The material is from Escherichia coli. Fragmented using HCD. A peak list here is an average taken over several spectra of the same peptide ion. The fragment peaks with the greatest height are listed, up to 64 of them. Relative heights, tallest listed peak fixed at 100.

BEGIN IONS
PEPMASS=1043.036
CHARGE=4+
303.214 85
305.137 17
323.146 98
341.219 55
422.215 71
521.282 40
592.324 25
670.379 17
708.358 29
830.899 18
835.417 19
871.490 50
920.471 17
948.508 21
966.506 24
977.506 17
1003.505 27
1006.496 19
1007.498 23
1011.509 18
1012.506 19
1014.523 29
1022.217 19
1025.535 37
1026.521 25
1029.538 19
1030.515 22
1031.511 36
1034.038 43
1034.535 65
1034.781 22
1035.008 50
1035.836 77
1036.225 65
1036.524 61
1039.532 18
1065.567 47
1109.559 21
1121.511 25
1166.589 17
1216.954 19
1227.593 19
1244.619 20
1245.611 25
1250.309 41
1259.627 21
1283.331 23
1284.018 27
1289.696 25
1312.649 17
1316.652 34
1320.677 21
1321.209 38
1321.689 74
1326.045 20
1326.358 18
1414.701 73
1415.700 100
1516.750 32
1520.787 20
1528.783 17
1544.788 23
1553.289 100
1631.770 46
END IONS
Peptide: GHQVVASSSLVPHNDPTLLFTNAGM(+15.99)NQFKDVFLGLDKR
Match confidence: highly likely, 90%
Other candidates: none
PTMs: oxidation on M25
Elemental formula: C185H290N52O56S
Monoisotopic mass: 4168.1164 Da
Intensity explained: 28%
From protein: Alanine--tRNA ligase (alaS, P00957)
Location: 20-57
Organism: Escherichia coli
Peak annotations:
323.146  b3
303.214  y2
1321.689  y23(2+) M+1
422.215  b4
1036.524  b29(3+)
1065.567  b11
521.282  b5
1321.209  y23(2+)
1026.521  y18-H2O(2+)
592.324  b6
966.506  b10
1216.954  y33(3+)
920.471  b18(2+)
305.137  b3-H2O